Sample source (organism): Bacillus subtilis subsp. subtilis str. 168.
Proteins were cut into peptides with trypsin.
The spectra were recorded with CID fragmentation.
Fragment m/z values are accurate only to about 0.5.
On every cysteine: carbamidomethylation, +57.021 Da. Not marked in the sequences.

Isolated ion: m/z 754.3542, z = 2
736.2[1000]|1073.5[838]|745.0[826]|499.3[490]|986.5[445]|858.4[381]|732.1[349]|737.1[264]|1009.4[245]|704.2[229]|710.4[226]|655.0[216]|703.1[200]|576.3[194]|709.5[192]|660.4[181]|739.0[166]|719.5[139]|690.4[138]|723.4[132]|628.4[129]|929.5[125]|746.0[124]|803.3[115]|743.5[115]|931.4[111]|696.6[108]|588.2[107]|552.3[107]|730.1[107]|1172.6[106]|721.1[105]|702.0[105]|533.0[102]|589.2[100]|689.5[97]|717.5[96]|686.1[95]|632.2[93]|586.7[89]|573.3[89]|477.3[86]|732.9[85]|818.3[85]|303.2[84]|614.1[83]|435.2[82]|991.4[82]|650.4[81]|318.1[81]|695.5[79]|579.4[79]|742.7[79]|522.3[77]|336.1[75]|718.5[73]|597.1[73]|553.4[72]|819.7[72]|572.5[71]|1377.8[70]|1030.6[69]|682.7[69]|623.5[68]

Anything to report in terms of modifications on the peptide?
No modification to report.

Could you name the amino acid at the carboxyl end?
Residue: arginine (R).

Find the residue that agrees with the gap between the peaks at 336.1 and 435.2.
It works out to 99.1, which fits valine (V) (residue mass 99.1).

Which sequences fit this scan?
  TSFVSGADDEPVQR (confidence 0.99)

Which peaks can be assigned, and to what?
* 1073.5 = y(10)
* 745.0 = p-H2O++
* 499.3 = y(4)
* 986.5 = y(9)
* 858.4 = y(7)
* 1009.4 = b(10)
* 660.4 = y(12)++
* 628.4 = y(5)
* 929.5 = y(8)
* 743.5 = y(6)
* 1172.6 = y(11)
* 586.7 = y(11)++
* 303.2 = y(2)
* 435.2 = b(4)
* 991.4 = b(10)-H2O
* 650.4 = b(7)
* 318.1 = b(3)-H2O
* 579.4 = b(6)
* 522.3 = b(5)
* 336.1 = b(3)

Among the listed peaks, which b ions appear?
b3, b4, b5, b6, b7 and b10.

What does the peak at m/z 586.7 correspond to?
The signal at m/z 586.7 corresponds to y(11)++, namely the last 11 residues (VSGADDEPVQR), charge 2+.